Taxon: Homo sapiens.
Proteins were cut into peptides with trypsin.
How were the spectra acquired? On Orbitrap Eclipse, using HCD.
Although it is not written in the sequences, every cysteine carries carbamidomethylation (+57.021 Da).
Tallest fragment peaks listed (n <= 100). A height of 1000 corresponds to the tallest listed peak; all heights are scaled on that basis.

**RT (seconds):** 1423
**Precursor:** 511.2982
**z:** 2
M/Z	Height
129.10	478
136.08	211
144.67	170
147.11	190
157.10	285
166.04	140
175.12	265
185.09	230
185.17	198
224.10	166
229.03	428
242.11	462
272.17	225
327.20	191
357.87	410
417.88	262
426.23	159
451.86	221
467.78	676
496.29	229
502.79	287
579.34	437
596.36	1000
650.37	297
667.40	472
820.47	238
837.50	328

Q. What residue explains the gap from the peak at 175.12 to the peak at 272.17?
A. It works out to 97.05, which fits proline (P) (residue mass 97.05).

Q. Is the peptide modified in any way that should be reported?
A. No, none to report.

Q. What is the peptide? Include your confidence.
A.
- SPGLAPARPR - 99%

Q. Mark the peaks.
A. 596.36: y5+, 467.78: y9++, 667.40: y6+, 242.11: b3+, 579.34: y5-NH3+, 837.50: y8+, 650.37: y6-NH3+, 502.79: parent-NH3++, 157.10: a2+, 175.12: y1+, 820.47: y8-NH3+, 185.09: b2+, 272.17: y2+, 224.10: b3-H2O+, 426.23: b5+